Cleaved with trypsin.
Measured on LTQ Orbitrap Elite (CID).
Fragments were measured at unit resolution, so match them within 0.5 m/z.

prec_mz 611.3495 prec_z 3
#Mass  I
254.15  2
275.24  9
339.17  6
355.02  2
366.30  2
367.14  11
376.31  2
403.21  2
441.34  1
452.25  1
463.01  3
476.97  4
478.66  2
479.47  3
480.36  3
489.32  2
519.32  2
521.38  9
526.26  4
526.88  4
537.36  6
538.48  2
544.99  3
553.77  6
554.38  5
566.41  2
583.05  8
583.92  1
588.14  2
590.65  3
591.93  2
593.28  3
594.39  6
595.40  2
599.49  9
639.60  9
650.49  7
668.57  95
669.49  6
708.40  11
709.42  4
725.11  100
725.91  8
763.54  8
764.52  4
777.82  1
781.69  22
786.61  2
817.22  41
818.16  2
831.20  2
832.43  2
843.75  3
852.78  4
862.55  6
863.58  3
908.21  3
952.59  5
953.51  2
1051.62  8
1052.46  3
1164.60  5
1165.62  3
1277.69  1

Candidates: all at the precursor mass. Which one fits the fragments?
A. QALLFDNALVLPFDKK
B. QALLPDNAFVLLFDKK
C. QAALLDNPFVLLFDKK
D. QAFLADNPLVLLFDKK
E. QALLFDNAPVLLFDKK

Chosen: C (QAALLDNPFVLLFDKK). Matched b and y ion counts: 6 for A, 8 for B, 13 for C, 8 for D and 9 for E.

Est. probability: 0.99
Fragment annotation: y2 (275.24) | b4-18 (366.30) | b4-17 (367.14) | b5-17 (480.36) | y13^3 (521.38) | y4 (537.36) | y4 M+1 (538.48) | b11-18^2 (583.05) | b11^2 (591.93) | b6-18 (594.39) | b12-18^2 (639.60) | y5 (650.49) | y11^2 (668.57) | b7-18 (708.40) | y12^2 (725.11) | y6 (763.54) | y6 M+1 (764.52) | y13^2 (781.69) | y14^2 (817.22) | y7 (862.55) | y7 M+1 (863.58) | b9-18 (952.59) | b10-18 (1051.62) | b10-18 M+1 (1052.46)